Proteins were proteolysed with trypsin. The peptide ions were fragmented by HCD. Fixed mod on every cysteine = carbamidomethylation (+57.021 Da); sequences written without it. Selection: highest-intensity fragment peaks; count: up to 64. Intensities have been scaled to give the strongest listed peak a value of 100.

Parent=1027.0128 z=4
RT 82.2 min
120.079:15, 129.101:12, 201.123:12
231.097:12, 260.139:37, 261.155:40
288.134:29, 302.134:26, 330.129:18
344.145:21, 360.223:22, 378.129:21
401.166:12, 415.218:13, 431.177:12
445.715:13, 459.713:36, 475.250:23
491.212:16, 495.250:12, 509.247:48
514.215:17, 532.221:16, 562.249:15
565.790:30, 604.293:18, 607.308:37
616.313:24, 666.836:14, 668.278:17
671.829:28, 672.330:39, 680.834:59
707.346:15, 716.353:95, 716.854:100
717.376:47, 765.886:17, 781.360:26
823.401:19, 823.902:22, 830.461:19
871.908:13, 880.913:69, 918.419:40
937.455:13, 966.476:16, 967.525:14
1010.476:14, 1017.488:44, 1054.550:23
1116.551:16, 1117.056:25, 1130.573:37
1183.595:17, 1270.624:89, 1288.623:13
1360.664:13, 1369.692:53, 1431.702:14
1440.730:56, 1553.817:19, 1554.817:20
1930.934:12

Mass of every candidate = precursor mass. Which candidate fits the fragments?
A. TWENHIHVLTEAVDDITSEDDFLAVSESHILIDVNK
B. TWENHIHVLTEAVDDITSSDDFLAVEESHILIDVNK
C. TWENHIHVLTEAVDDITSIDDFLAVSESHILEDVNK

Chosen: C (TWENHIHVLTEAVDDITSIDDFLAVSESHILEDVNK).

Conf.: very strong, 99%
Fragment annotation: 120.08 -> Imm-F; 129.10 -> y1-H2O; 201.12 -> int(SI); 231.10 -> int(TE); 260.14 -> a2; 261.16 -> y2; 288.13 -> b2; 302.13 -> int(TEA); 330.13 -> int(VDD); 344.15 -> int(DDI); 360.22 -> y3; 378.13 -> int(DDF); 401.17 -> int(AVDD); 415.22 -> int(LTEA); 431.18 -> int(SIDD); 459.71 -> b7++; 475.25 -> y4; 491.21 -> int(IDDF); 509.25 -> b8++; 565.79 -> b9++; 604.29 -> y5; 607.31 -> b10-H2O++; 616.31 -> b10++; 668.28 -> b5; 671.83 -> b11-H2O++; 672.33 -> b11-H2O++ isotope; 680.83 -> b11++; 707.35 -> b12-H2O++; 716.35 -> b12++; 716.85 -> b12++ isotope; 717.38 -> y6; 765.89 -> b13++; 781.36 -> b6; 823.40 -> b14++; 823.90 -> b14++ isotope; 830.46 -> y7; 871.91 -> b15-H2O++; 880.91 -> b15++; 918.42 -> b7; 937.46 -> b16++; 967.53 -> y8; 1017.49 -> b8; 1054.55 -> y9; 1116.55 -> y20++; 1117.06 -> y20++ isotope; 1130.57 -> b9; 1183.60 -> y10; 1270.62 -> y11; 1360.66 -> b11; 1369.69 -> y12; 1431.70 -> b12; 1440.73 -> y13; 1553.82 -> y14; 1554.82 -> y14 isotope; 1930.93 -> y17